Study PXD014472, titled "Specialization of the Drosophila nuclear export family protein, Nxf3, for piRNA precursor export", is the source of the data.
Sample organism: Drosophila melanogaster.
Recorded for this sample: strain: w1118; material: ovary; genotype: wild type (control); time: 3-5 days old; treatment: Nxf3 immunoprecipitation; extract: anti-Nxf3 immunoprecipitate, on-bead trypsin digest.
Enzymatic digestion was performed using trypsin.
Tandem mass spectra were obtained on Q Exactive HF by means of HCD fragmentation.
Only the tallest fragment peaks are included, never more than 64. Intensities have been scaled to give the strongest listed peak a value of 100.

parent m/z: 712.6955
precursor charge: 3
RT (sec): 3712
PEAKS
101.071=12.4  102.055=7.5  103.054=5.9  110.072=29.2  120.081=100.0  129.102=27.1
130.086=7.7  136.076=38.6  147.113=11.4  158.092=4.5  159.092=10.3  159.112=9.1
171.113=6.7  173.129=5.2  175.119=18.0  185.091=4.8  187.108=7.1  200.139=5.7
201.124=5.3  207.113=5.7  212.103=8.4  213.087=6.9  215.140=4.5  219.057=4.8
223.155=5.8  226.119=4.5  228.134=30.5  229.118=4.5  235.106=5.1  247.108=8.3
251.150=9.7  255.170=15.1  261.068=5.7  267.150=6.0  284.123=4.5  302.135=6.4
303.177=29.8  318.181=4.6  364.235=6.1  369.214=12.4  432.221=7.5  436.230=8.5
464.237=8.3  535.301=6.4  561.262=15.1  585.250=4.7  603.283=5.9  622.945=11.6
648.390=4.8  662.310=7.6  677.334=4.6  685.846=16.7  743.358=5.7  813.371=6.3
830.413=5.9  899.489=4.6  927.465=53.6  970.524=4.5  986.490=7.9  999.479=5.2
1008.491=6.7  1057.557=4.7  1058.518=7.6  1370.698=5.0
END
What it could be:
* IGFFSVDPDTSANHLVFNR [strong]
Mods: none
Formula: C97H142N26O29
Calculated mass: 2135.0436 Da
Share of listed intensity explained: 33%
Bonds covered: 11 of 18
Neutral mass: 2135.065 Da
Residues whose order the peaks leave open: I1-G2, F4-V6, P8-T10, N13-H14, F17-N18
Peak assignments: H immonium = 110.072, F immonium = 120.081, y1-NH3 = 158.092, b2 = 171.113, y1 = 175.119, int(SVD-H2O) = 284.123, int(SVD) = 302.135, b3 = 318.181, y3 = 436.230, y4 = 535.301, y5 = 648.390, y12-NH3^2 = 677.334, y12^2 = 685.846, y13^2 = 743.358, y7 = 899.489, y8 = 970.524, y9 = 1057.557, y12 = 1370.698